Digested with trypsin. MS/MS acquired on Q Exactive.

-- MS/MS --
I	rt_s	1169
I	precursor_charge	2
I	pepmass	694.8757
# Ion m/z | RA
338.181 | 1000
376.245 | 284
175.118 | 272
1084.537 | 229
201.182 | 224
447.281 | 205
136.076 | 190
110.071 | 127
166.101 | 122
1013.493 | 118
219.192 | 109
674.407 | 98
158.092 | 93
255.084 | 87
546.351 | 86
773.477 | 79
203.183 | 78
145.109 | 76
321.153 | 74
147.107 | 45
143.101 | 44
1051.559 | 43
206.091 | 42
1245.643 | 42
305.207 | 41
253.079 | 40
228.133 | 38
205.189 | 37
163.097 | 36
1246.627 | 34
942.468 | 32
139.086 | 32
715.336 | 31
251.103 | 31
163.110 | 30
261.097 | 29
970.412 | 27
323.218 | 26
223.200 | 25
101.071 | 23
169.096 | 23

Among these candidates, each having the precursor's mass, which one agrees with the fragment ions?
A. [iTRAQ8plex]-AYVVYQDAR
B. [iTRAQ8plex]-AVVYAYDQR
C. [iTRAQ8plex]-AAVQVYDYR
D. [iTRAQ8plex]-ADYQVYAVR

C. The b and y ion matches total 3 for A, 3 for B, 11 for C and 3 for D.

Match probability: 99%
Annotated peaks: y2 at 338.181 | b1 at 376.245 | y1 at 175.118 | b2 at 447.281 | immonium Y at 136.076 | y8 at 1013.493 | b4 at 674.407 | y1-NH3 at 158.092 | b3 at 546.351 | b5 at 773.477 | y2-NH3 at 321.153 | b7 at 1051.559 | internal VQ at 228.133 | y7 at 942.468 | y5 at 715.336 | immonium Q at 101.071